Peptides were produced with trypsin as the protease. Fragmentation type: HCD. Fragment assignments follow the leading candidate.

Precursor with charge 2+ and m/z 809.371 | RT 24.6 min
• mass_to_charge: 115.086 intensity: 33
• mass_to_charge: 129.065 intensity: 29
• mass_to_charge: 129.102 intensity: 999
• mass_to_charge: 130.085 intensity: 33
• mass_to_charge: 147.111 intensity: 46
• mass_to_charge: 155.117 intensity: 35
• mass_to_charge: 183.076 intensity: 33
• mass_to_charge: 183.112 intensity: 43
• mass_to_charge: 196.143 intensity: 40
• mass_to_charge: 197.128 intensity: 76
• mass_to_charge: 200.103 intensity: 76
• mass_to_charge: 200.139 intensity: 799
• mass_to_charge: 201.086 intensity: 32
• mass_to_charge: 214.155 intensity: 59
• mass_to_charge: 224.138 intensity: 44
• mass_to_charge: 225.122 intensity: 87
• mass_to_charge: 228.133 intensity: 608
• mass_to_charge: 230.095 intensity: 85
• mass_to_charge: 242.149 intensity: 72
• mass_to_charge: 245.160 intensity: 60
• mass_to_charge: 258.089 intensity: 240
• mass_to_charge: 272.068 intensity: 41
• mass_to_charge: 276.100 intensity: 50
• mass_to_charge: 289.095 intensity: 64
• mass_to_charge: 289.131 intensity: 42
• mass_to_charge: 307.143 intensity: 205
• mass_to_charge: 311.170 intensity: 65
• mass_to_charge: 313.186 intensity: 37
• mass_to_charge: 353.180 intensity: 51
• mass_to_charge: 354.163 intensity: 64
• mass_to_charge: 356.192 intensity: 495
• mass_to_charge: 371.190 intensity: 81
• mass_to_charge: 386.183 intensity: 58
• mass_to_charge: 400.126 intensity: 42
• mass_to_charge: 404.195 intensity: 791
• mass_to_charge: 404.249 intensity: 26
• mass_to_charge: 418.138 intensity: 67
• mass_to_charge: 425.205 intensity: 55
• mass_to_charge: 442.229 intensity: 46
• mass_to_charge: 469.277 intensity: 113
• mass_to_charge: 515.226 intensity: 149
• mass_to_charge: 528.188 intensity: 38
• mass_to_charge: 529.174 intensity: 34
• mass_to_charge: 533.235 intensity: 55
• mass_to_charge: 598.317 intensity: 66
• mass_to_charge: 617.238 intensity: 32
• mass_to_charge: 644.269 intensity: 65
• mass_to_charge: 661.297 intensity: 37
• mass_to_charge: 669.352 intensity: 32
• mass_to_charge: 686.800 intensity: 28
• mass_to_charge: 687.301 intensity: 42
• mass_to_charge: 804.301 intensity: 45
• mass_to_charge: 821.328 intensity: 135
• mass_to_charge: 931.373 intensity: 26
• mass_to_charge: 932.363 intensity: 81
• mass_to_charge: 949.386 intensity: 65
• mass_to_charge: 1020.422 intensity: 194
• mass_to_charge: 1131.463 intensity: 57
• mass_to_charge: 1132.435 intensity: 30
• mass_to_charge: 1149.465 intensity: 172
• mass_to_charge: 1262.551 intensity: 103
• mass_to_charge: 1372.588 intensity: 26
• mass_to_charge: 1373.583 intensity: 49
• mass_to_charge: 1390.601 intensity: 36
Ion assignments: 147.111 y1 +K, 307.143 y2 +C(cam), 404.195 y3 +P, 533.235 y4 +E, 661.297 y5 +Q, 821.328 y6 +C(cam), 949.386 y7 +Q, 1020.422 y8 +A, 1149.465 y9 +E, 1262.551 y10 +L, 1390.601 y11 +Q, 228.133 b2 +(cam)-VA, 356.192 b3 +Q, 469.277 b4 +L, 598.317 b5 +E, 669.352 b6 +A, 130.085 y1-NH3, 289.131 y2-H2O, 386.183 y3-H2O, 515.226 y4-H2O, 644.269 y5-NH3, 804.301 y6-NH3, 931.373 y7-H2O, 932.363 y7-NH3, 1131.463 y9-H2O, 1132.435 y9-NH3, 1372.588 y11-H2O, 1373.583 y11-NH3, 686.800 y11-H2O²⁺, 687.301 y11-NH3²⁺, 129.102 a1, 200.139 a2, 183.076 int EA-H2O, 200.103 int AQ, 201.086 int EA, 214.155 int QL-CO, 230.095 int PC(cam)-CO, 242.149 int QL, 258.089 int PC(cam), 289.095 int QC(cam), 313.186 int AQL, 353.180 int QLE-H2O, 371.190 int QLE, 400.126 int C(cam)QE-H2O, 418.138 int C(cam)QE, 442.229 int AQLE
Candidates, best first:
- (cam)-VAQLEAQC(cam)QEPC(cam)K (70%)
- something else (30%)